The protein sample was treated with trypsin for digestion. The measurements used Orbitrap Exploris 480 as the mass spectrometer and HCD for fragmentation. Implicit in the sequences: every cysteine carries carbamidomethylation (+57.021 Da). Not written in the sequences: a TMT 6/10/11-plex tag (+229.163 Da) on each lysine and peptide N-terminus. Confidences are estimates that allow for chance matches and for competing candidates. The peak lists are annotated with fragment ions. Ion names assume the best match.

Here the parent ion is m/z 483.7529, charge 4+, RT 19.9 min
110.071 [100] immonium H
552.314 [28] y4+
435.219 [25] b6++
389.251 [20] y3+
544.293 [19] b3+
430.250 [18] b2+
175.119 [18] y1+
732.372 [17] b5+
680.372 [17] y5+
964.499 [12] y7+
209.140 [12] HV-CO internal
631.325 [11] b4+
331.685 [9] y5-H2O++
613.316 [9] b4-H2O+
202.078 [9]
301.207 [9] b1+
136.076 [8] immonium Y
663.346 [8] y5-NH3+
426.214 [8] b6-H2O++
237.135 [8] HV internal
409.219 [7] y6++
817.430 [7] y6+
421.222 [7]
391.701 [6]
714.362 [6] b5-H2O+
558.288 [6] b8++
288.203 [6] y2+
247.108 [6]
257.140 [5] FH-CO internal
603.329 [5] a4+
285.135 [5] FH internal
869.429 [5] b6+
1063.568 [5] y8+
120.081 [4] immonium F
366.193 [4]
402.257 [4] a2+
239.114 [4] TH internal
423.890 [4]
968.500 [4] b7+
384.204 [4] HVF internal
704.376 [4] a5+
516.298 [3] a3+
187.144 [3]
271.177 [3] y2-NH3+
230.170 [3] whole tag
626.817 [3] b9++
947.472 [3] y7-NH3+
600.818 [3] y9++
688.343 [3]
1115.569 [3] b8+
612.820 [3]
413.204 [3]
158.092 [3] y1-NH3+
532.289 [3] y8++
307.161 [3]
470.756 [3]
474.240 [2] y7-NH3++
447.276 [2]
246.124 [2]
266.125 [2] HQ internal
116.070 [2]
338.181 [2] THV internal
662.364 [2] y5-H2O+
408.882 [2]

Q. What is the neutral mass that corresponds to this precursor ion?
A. Neutral mass: 1930.982 Da; formula: (m/z − 1.00728) × 4.

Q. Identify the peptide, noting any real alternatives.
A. AENSTHVFHQYTLR 99%

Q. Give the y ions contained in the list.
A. y1, y2, y3, y4, y5, y6, y7, y8 and y9.

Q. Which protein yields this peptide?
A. DegT/DnrJ/EryC1/StrS family aminotransferase (EG352_00270, A0AAD0YS62, Chryseobacterium indologenes), residues 282 to 295 (not unique: other genes encoding it, 1).